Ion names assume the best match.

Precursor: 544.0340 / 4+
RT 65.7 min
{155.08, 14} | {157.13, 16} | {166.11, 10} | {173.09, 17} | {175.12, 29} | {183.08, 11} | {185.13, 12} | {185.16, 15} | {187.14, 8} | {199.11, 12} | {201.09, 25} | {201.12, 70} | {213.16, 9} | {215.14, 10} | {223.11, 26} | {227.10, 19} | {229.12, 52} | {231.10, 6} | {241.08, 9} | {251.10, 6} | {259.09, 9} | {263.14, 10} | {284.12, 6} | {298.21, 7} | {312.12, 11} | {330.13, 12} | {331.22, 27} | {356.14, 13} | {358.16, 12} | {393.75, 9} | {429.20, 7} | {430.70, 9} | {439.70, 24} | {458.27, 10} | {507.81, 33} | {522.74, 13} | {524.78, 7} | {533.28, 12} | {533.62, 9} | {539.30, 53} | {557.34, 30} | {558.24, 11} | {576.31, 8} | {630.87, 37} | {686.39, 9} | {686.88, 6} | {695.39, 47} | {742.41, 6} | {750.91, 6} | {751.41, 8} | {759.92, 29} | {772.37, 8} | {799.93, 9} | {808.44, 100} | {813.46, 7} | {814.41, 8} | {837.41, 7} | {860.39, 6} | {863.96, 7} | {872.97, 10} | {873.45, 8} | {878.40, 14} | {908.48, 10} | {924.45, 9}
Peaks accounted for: y13++ (808.44), a2 (201.12), y13+++ (539.30), b2 (229.12), y11++ (695.39), y10++ (630.87), y8++ (507.81), y9++ (557.34), y12++ (759.92), y1 (175.12), y2 (331.22), EA internal (201.09), EP internal (227.10), EA-CO internal (173.09), VL-CO internal (185.16), EPE internal (356.14), EP-CO internal (199.11), b3 (358.16), EEA internal (330.13), b5 (558.24), EEA-H2O internal (312.12), EA-H2O internal (183.08), y14++ (872.97), y2++ (166.11), y15++ (908.48), y7++ (458.27), EE internal (259.09), VL internal (213.16), EE-H2O internal (241.08), y11-H2O++ (686.39), y6++ (393.75), y13-NH3++ (799.93), y12-H2O++ isotope (751.41), y14-H2O++ (863.96), b4 (429.20), y12-H2O++ (750.91), y11-NH3++ (686.88), EE-CO internal (231.10)
Possible peptides:
  VEEAEPEEFVVEKVLDRR (firm)
Modifications: none | Molecular formula: C95H153N25O33 | Theoretical neutral mass: 2172.1063 Da | Explained intensity: 75% | Bond coverage: 13 of 17 | Taxon: Homo sapiens | Neutral mass: 2172.107 Da | Order taken from the database: V1-E2, K13-D16

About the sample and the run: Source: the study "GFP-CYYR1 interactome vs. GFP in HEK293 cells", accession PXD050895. Taxonomy: Homo sapiens. Recorded for this sample: strain: HEK293; material: cell lysate; extract: GFP-Trap affinity pull-down. Digested with trypsin. Fragmentation: HCD; instrument: Q Exactive HF-X.